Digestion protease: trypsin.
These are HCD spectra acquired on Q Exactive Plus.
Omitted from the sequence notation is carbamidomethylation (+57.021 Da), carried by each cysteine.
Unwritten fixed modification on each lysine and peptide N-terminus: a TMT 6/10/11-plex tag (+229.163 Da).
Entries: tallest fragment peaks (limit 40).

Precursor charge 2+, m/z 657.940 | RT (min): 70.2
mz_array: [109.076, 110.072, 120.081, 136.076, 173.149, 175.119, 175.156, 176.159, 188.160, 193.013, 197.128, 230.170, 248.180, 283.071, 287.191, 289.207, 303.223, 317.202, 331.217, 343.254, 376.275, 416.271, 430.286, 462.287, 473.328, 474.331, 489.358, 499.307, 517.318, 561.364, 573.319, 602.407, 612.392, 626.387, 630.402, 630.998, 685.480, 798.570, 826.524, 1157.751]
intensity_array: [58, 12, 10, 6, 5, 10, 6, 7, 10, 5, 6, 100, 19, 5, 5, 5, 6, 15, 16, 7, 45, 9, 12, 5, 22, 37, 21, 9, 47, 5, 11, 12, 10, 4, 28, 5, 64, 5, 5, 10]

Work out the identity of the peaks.
376.275 y1 +K | 489.358 y2 +L | 685.480 y4 +PV | 798.570 y5 +L | 317.202 b1 +S | 416.271 b2 +V | 517.318 b3 +T | 630.402 b4 +L | 826.524 b6 +PV | 499.307 b3-H2O | 612.392 b4-H2O | 289.207 a1 | 602.407 a4 | 230.170 tag ion

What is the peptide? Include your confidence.
1. SVTLPVLK, probable, 85%

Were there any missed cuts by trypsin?
No.

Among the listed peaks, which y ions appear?
y1, y2, y4 and y5.